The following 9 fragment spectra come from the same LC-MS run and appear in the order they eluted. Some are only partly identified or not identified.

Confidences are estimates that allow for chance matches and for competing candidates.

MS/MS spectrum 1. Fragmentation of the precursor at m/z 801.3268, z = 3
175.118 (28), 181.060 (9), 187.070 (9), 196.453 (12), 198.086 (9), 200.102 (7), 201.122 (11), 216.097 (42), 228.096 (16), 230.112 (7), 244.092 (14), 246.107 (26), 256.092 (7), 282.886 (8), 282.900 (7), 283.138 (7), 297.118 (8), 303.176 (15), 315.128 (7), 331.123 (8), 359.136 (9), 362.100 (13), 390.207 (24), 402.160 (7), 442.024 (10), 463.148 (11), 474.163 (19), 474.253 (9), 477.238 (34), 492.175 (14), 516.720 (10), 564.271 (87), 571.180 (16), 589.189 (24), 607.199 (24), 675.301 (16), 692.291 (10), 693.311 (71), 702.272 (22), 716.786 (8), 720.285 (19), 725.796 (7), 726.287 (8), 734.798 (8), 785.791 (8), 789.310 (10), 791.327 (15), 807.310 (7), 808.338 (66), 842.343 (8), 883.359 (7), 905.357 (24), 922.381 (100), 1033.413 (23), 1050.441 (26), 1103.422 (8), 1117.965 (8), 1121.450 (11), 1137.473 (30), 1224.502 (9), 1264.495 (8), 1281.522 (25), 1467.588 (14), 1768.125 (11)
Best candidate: SGTMDDISQGEGSSQNDESSSQR
Probability correct: 0.99
Alternative assignments: none close
Theoretical neutral mass: 2400.9572 Da
Protein's organism: Sparus aurata
Residues whose order the peaks leave open: S1-T3, M4-D5, G10-E11
Interpreted peaks: 175.118 y1, 303.176 y2, 390.207 y3, 477.238 y4, 564.271 y5, 693.311 y6, 808.338 y7, 922.381 y8, 1050.441 y9, 1137.473 y10, 1224.502 y11, 1281.522 y12, 1467.588 y14, 246.107 b3, 492.175 b5, 607.199 b6, 720.285 b7, 807.310 b8, 675.301 y6-H2O, 905.357 y8-NH3, 1033.413 y9-NH3, 516.720 y9-H2O 2+, 1264.495 y12-NH3, 228.096 b3-H2O, 359.136 b4-H2O, 474.163 b5-H2O, 589.189 b6-H2O, 702.272 b7-H2O, 789.310 b8-H2O, 1103.422 b11-H2O, 692.291 a7, 187.070 GE internal, 198.086 SQ-H2O internal, 201.122 IS internal, 216.097 SQ internal, 244.092 GEG internal, 297.118 QGE-H2O internal, 315.128 QGE internal, 331.123 GEGS internal, 362.100 MDD internal, 402.160 SQGE internal, 463.148 TMDD internal

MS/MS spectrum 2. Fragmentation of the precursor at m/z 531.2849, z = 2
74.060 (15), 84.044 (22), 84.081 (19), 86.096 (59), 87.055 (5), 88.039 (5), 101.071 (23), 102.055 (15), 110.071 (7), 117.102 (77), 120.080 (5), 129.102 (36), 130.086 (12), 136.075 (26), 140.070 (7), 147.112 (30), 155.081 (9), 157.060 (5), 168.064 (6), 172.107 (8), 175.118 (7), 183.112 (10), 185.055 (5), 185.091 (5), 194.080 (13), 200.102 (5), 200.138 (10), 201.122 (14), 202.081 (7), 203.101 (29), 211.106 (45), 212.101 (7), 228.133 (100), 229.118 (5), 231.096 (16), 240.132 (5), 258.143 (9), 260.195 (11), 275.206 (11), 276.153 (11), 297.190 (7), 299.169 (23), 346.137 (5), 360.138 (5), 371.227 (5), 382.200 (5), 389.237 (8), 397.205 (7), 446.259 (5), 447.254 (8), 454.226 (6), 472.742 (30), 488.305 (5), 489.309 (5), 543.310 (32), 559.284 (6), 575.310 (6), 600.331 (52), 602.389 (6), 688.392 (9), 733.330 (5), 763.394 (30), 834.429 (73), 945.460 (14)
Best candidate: VQAYGPGLEK
Probability correct: 0.99
Alternative assignments: none close
Theoretical neutral mass: 1060.5553 Da
Protein's organism: Sparus aurata
Residues whose order the peaks leave open: V1-Q2
Interpreted peaks: 147.112 y1, 276.153 y2, 389.237 y3, 446.259 y4, 543.310 y5, 600.331 y6, 763.394 y7, 382.200 y7 2+, 834.429 y8, 228.133 b2, 299.169 b3, 129.102 y1-H2O, 130.086 y1-NH3, 258.143 y2-H2O, 371.227 y3-H2O, 945.460 y9-NH3, 472.742 y9-H2O 2+, 211.106 b2-NH3, 200.138 a2, 155.081 GP internal, 172.107 QA-CO internal, 200.102 QA internal, 212.101 GPG internal, 397.205 PGLE internal, 84.044 imm. E-H2O, 84.081 imm. K-NH3, 86.096 imm. L/I, 101.071 imm. Q, 102.055 imm. E, 136.075 imm. Y
Probable second peptide in the scan: TEEVDSEIIQGDKK (3+), giving 231.096 b2, 275.206 y2, 360.138 b3, 447.254 y4, 575.310 y5, 688.392 y6

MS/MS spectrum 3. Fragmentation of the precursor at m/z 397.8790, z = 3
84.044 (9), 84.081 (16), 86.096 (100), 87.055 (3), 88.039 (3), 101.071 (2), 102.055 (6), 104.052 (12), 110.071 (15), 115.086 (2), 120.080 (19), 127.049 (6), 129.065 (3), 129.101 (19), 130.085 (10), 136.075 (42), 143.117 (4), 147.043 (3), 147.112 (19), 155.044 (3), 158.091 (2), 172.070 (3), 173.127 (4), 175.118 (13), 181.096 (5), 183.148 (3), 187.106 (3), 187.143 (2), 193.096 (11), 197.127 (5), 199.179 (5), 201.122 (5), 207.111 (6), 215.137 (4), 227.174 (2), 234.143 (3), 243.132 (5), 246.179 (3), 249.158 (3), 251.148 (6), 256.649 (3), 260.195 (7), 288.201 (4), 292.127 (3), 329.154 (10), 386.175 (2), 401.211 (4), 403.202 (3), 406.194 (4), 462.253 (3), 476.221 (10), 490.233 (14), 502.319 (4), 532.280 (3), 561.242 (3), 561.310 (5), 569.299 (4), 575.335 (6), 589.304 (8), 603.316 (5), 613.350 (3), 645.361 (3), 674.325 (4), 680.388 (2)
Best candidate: RGDFLISNNR
Probability correct: 0.99
Alternative assignments: none close
Theoretical neutral mass: 1190.6156 Da
Protein's organism: Sparus aurata
Residues whose order the peaks leave open: R1-D3
Interpreted peaks: 175.118 y1, 403.202 y3, 490.233 y4, 603.316 y5, 329.154 b3, 476.221 b4, 589.304 b5, 158.091 y1-NH3, 386.175 y3-NH3, 561.310 a5, 86.096 imm. L/I, 87.055 imm. N, 88.039 imm. D, 120.080 imm. F

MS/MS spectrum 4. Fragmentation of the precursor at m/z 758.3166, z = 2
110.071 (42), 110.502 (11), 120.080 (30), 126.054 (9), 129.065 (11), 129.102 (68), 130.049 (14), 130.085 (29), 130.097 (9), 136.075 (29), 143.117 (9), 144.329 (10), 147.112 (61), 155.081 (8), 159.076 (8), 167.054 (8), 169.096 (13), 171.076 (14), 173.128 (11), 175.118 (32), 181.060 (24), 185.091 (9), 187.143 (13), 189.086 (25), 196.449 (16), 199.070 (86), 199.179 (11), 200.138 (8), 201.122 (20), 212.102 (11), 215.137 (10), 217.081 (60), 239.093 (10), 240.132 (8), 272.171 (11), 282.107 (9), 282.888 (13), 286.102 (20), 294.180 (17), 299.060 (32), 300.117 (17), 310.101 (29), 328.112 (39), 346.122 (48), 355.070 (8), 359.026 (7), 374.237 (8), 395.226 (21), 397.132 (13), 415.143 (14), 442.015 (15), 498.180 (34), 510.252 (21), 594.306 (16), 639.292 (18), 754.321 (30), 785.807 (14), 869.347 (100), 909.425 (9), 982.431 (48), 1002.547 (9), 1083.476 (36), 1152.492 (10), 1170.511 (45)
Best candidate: [+42.0106]-SSESTLDDEDTFK
Probability correct: 0.99
Alternative assignments: none close
Theoretical neutral mass: 1514.6260 Da
Protein's organism: Sparus aurata
Residues whose order the peaks leave open: none
Interpreted peaks: 147.112 y1, 294.180 y2, 395.226 y3, 510.252 y4, 639.292 y5, 754.321 y6, 869.347 y7, 982.431 y8, 1083.476 y9, 1170.511 y10, 130.049 b1, 217.081 b2, 346.122 b3, 129.102 y1-H2O, 130.085 y1-NH3, 1152.492 y10-H2O, 199.070 b2-H2O, 328.112 b3-H2O, 415.143 b4-H2O, 189.086 a2, 187.143 TL-CO internal, 215.137 TL internal, 120.080 imm. F

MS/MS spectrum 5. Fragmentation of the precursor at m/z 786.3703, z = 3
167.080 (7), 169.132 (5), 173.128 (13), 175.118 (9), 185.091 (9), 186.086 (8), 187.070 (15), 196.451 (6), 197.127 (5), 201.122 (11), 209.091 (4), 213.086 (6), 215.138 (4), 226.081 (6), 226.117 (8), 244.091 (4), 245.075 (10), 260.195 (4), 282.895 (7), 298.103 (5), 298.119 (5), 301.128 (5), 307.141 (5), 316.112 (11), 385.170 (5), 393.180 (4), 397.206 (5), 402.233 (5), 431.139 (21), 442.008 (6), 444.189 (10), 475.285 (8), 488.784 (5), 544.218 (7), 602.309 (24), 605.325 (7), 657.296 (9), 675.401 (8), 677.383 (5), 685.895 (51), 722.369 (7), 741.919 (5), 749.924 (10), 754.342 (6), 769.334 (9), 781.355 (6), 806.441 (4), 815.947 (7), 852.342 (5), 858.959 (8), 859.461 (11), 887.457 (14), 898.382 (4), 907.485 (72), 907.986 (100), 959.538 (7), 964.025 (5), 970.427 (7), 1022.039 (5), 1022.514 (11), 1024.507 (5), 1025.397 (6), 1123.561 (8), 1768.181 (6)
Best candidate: HYDQLQANYTTSEMTVSQLK
Probability correct: 0.90
Alternative assignments: none close
Theoretical neutral mass: 2356.1005 Da
Protein's organism: Sparus aurata
Residues whose order the peaks leave open: H1-Y2, D3-Q4, A7-N8, Y9-T10, S12-E13, T15-V16, S17-Q18, L19-K20
Interpreted peaks: 260.195 y2, 475.285 y4, 675.401 y6, 806.441 y7, 1022.514 y9, 1123.561 y10, 301.128 b2, 544.218 b4, 657.296 b5, 393.180 b6 2+, 970.427 b8

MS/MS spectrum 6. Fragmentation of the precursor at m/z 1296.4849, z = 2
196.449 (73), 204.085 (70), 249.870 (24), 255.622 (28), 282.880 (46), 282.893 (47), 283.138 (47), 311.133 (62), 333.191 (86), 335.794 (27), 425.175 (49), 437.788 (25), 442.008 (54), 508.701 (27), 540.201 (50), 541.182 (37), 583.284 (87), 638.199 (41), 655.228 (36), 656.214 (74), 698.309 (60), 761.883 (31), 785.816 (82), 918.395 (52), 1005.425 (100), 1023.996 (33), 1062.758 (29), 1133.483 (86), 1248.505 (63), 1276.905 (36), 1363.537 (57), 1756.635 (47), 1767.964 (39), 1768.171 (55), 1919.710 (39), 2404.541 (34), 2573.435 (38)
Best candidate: QAGADDDYDDYDDGASGYDSYWK
Probability correct: 0.90
Alternative assignments: none close
Theoretical neutral mass: 2590.9521 Da
Protein's organism: Sparus aurata
Residues whose order the peaks leave open: Q1-D7, D9-Y11, G14-A15, G17-Y18, S20-Y21, W22-K23
Interpreted peaks: 333.191 y2, 583.284 y4, 698.309 y5, 918.395 y7, 1005.425 y8, 1133.483 y10, 1248.505 y11, 1363.537 y12, 1756.635 y15, 1919.710 y16, 311.133 b4-NH3, 425.175 b5-H2O, 540.201 b6-H2O, 541.182 b6-NH3, 655.228 b7-H2O, 656.214 b7-NH3

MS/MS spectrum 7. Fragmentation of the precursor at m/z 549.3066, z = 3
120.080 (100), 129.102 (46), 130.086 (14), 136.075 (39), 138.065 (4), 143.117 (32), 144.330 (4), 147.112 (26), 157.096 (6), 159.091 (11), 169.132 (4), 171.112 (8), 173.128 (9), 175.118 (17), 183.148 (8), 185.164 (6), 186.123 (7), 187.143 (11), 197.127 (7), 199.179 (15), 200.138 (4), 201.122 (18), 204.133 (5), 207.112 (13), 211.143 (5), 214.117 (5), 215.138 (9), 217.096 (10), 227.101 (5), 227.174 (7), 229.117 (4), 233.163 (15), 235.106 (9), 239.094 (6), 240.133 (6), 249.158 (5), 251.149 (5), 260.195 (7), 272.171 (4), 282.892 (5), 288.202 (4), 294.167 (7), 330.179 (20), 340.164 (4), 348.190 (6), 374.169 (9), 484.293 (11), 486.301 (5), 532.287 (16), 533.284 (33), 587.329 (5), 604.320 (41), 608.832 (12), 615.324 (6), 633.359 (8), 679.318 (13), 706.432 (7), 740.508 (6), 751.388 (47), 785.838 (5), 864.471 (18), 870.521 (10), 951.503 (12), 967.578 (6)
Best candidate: LRDFM[+15.9949]PPGLTEIIK
Probability correct: 0.90
Alternative assignments: none close
Theoretical neutral mass: 1644.8909 Da
Protein's organism: Sparus aurata
Residues whose order the peaks leave open: L1-F4, P7-E11
Interpreted peaks: 147.112 y1, 260.195 y2, 187.143 y3 2+, 870.521 y8, 967.578 y9, 484.293 y9 2+, 532.287 b4, 679.318 b5, 340.164 b5 2+, 129.102 y1-H2O, 130.086 y1-NH3, 615.324 b5-CH4SO, 120.080 imm. F

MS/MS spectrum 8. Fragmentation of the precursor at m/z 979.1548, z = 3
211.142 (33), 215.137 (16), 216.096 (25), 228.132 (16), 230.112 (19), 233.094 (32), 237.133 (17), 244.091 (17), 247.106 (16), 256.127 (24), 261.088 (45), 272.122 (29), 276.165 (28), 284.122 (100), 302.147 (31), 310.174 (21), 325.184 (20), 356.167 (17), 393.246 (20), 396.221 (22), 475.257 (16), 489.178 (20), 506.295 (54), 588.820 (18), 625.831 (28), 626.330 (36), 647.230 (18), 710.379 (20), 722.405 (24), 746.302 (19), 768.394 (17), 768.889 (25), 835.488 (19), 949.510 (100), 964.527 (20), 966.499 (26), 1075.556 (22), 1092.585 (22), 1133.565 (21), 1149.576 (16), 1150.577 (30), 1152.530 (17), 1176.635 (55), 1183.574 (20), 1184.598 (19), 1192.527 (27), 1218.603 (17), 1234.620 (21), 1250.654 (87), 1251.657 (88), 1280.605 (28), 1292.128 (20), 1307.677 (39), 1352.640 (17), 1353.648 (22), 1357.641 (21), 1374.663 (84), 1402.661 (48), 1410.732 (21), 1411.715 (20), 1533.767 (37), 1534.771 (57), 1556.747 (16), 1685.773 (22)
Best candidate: VYFGQLLGMC[+57.0215]DQISFPLGQAGFPVYK
Probability correct: 0.60
Alternative assignments: none close
Interpreted peaks: 310.174 y2, 506.295 y4, 710.379 y6, 966.499 y9, 1176.635 y11, 588.820 y11 2+, 1410.732 y13

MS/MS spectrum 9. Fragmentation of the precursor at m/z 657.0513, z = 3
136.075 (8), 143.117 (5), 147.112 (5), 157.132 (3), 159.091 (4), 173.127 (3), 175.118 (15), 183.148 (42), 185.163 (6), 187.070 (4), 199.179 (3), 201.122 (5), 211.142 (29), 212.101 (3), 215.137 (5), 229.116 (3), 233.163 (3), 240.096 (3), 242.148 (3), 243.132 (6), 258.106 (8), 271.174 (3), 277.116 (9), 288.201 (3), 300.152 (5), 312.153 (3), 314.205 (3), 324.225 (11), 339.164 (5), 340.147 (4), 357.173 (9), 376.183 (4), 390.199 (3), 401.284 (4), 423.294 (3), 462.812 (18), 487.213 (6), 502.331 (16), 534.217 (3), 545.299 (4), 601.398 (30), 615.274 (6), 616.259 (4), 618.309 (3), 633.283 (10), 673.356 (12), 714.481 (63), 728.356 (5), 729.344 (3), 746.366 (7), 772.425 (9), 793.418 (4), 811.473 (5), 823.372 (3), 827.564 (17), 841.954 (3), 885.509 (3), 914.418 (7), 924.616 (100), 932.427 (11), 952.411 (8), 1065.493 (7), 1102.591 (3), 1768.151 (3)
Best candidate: QEVFELEGIPILVTLLR
Probability correct: 0.99
Alternative assignments: none close
Theoretical neutral mass: 1968.1296 Da
Protein's organism: Sparus aurata
Residues whose order the peaks leave open: Q1-E2, F4-E5, E7-G8
Interpreted peaks: 175.118 y1, 288.201 y2, 401.284 y3, 502.331 y4, 601.398 y5, 714.481 y6, 827.564 y7, 924.616 y8, 462.812 y8 2+, 258.106 b2, 357.173 b3, 633.283 b5, 746.366 b6, 932.427 b8, 271.174 y2-NH3, 240.096 b2-H2O, 339.164 b3-H2O, 340.147 b3-NH3, 487.213 b4-NH3, 615.274 b5-H2O, 616.259 b5-NH3, 728.356 b6-H2O, 729.344 b6-NH3, 914.418 b8-H2O, 173.127 VT-CO internal, 183.148 IP-CO internal, 187.070 EG internal, 201.122 VT internal, 211.142 IP internal, 215.137 TL internal, 229.116 EV internal, 243.132 EL internal, 277.116 FE internal, 300.152 LEG internal, 314.205 LVT internal, 324.225 IPI internal, 376.183 EVF internal, 390.199 FEL internal, 423.294 PILV internal

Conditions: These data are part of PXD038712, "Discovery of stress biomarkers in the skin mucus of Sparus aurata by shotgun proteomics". The sample was prepared from Sparus aurata. Enzymatic digestion was performed using trypsin. MS instrument: Q Exactive.